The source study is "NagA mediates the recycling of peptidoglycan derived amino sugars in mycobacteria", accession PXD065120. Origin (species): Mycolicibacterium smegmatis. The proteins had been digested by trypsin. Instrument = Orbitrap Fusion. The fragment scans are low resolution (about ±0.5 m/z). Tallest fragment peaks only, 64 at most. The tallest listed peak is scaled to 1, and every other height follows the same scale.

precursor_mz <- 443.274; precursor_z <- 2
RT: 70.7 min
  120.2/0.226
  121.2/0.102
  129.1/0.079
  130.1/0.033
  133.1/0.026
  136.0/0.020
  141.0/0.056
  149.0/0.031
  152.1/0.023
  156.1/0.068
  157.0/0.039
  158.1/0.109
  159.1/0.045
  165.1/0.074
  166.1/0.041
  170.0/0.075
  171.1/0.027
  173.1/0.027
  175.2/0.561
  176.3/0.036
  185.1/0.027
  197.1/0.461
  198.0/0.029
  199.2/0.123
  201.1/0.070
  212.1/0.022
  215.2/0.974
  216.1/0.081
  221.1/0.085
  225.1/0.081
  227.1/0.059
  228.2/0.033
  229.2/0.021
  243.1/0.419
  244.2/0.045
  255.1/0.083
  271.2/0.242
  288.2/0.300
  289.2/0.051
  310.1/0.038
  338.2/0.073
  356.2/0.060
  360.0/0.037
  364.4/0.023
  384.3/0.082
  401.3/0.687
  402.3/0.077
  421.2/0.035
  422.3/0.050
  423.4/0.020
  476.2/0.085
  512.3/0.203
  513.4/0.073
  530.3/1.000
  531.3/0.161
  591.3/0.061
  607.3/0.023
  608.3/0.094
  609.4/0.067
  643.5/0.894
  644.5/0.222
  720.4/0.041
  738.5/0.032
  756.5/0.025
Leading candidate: EIIELIR [fair]; alternatively ELLEILR [speculative]
The sequence fits with Ile and with Leu.
Interpreted peaks (best match):
- 175.2: y1
- 288.2: y2
- 401.3: y3
- 530.3: y4
- 643.5: y5
- 756.5: y6
- 243.1: b2
- 356.2: b3
- 158.1: y1-NH3
- 271.2: y2-NH3
- 384.3: y3-NH3
- 512.3: y4-H2O
- 738.5: y6-H2O
- 225.1: b2-H2O
- 338.2: b3-H2O
- 215.2: a2
- 402.3: y3 13C
- 531.3: y4 13C
- 644.5: y5 13C